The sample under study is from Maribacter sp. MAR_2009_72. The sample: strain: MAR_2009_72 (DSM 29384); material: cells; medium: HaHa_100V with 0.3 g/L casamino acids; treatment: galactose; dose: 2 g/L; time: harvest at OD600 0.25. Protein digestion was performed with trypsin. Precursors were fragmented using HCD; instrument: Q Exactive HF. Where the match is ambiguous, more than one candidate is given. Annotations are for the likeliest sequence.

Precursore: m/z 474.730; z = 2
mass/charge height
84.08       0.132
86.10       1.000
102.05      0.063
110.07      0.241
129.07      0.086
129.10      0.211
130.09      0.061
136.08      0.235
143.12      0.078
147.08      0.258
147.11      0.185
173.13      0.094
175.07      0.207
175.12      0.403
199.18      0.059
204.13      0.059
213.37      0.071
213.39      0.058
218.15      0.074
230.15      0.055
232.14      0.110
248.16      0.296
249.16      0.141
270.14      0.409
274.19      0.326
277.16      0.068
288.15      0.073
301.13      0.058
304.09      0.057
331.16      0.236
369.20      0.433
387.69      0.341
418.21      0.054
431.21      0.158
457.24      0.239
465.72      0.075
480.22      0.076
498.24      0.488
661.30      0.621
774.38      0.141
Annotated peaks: 175.12 = y1, 232.14 = y2, 369.20 = y3, 498.24 = y4, 661.30 = y5, 331.16 = y5++, 774.38 = y6, 387.69 = y6++, 431.21 = y7++, 175.07 = b2, 288.15 = b3, 270.14 = b3-H2O, 147.08 = a2, 465.72 = p-H2O++, 86.10 = immonium L/I, 102.05 = immonium E, 110.07 = immonium H, 136.08 = immonium Y
Putative peptide: SSLYEHGR
How sure: confident, 99%
Modifications: none
Matched intensity: 68%
Bond coverage: 7 of 7
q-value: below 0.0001
Neutral mass: 947.445 Da